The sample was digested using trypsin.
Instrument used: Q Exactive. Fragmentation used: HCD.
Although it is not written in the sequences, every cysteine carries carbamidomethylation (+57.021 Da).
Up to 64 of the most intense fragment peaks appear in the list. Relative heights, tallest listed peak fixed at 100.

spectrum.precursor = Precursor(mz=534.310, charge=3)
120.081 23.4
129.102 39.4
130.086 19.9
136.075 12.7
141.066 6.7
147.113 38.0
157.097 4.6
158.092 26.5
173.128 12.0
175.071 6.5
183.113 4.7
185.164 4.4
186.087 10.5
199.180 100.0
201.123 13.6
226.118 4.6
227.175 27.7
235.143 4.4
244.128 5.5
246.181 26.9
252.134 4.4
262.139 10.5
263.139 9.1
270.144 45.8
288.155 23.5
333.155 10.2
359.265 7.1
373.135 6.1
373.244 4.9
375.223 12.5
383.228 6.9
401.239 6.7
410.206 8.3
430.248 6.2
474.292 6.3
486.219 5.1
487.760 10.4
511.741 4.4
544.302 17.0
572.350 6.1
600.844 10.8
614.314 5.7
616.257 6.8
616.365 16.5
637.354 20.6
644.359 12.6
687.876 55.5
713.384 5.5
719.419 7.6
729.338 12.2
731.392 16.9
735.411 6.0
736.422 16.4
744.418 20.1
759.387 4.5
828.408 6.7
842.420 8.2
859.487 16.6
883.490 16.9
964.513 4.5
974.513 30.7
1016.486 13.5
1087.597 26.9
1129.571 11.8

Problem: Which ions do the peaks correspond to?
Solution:
y1 +K 147.113
y2 +V 246.181
y3 +I 359.265
y6 +GAE 616.365
y7 +D 731.392
y8 +K 859.487
y8++ 430.248
y9 +D 974.513
y9++ 487.760
y10 +L 1087.597
y10++ 544.302
y11++ +I 600.844
y12++ +S 644.359
y13++ +S 687.876
y14++ +L 744.418
b2 +IL 227.175
b4 +SS 401.239
y1-H2O 129.102
y1-NH3 130.086
y7-H2O 713.384
y14-H2O++ 735.411
b4-H2O 383.228
a2 199.180
a4 373.244
internal LS-CO 173.128
internal SS 175.071
internal LS-H2O 183.113
internal LS 201.123
internal DK 244.128
internal LSS-H2O 270.144
internal LSS 288.155
internal DGAE 373.135

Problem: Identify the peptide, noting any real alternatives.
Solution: {"ILSSILDKDGAEIVK": "99%"}

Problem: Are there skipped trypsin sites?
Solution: The sequence shows 1: after K8.

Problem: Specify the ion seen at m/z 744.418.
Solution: Ion: y14++. m/z: 744.418. Corresponds to the last 14 residues (LSSILDKDGAEIVK), charge 2+.

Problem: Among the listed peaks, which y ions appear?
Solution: y1, y2, y3, y6, y7, y8, y9, y10, y11, y12, y13 and y14.

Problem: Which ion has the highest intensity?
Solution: m/z 199.180 is identified as a2, representing the first 2 residues (IL), charge 1+, minus CO.